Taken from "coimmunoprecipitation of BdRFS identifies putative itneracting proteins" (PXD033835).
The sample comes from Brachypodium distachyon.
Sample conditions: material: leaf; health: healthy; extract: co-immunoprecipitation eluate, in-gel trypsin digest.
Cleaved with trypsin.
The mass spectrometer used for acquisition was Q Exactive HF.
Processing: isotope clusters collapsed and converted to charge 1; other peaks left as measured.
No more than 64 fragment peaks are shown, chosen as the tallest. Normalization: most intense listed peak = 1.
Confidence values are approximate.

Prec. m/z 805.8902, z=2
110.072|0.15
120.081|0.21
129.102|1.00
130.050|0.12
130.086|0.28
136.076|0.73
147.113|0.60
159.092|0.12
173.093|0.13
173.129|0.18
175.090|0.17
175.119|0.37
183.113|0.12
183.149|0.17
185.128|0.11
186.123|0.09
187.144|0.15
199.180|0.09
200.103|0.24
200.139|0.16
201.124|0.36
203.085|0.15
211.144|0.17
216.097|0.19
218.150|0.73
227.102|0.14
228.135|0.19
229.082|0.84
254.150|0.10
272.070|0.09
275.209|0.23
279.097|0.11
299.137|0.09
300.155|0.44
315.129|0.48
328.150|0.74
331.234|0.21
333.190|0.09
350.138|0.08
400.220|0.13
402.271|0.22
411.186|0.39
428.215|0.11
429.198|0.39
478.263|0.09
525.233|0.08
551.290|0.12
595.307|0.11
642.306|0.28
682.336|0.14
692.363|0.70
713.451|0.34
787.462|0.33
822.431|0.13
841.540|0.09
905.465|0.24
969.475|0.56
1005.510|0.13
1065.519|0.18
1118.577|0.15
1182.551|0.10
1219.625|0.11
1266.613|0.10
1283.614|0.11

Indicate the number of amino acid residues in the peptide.
The peptide is 14 residues long.

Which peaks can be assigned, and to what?
y1 +K at 147.113, y2 +A at 218.150, y3 +I at 331.234, y4 +A at 402.271, y7 +EYQ at 822.431, y8 +M(ox) at 969.475, b2 +(ac)-GE at 229.082, b3 +V at 328.150, b4 +T at 429.198, b6 +NV at 642.306, y1-H2O at 129.102, y1-NH3 at 130.086, y2-H2O at 200.139, y2-NH3 at 201.124, y10-CH4SO at 1118.577, y11-CH4SO at 1219.625, y11-NH3 at 1266.613, b4-H2O at 411.186, b5-H2O at 525.233, a3 at 300.155, internal AI at 185.128, internal QA at 200.103, internal TN at 216.097, Y immonium at 136.076

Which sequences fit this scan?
{"(ac)-GEVTNVM(ox)EYQAIAK": 0.99}

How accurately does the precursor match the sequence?
Computed m/z 805.8902, giving 0.0 ppm error.